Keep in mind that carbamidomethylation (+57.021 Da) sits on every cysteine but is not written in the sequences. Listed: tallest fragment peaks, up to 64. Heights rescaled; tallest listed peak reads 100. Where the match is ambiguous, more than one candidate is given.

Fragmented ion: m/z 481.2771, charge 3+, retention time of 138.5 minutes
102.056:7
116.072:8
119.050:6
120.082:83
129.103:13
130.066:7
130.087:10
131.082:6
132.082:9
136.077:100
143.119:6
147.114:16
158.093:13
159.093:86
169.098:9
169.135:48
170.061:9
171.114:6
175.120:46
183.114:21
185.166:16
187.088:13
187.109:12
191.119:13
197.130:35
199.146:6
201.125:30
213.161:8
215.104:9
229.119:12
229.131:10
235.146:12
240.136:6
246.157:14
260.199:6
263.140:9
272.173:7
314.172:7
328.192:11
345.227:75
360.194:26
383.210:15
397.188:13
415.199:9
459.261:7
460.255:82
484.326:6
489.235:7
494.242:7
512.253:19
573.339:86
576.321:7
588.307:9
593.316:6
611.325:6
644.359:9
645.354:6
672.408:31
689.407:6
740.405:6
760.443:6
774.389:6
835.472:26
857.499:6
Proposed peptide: GTVVDIPALVQAMK (strong)
Molecular formula: C64H112N16O19S | Monoisotopic mass: 1440.8010 Da | Precursor error: +5.8 ppm | Bond coverage: 5 of 13 | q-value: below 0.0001 | Protein's organism: Candida albicans | Observed mass: 1440.809 Da
Assignments: y1-H2O at 129.103, y1-NH3 at 130.087, a2 at 131.082, y1 at 147.114, b3-H2O at 240.136, y5 at 576.321, y6 at 689.407, y7 at 760.443, y8 at 857.499

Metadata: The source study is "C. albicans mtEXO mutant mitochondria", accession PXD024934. The sample was taken from Candida albicans. Experimental condition: material: isolated mitochondria; extract: FASP trypsin digest. Digestion was done with trypsin. Instrument: LTQ Orbitrap Elite; fragmentation: HCD.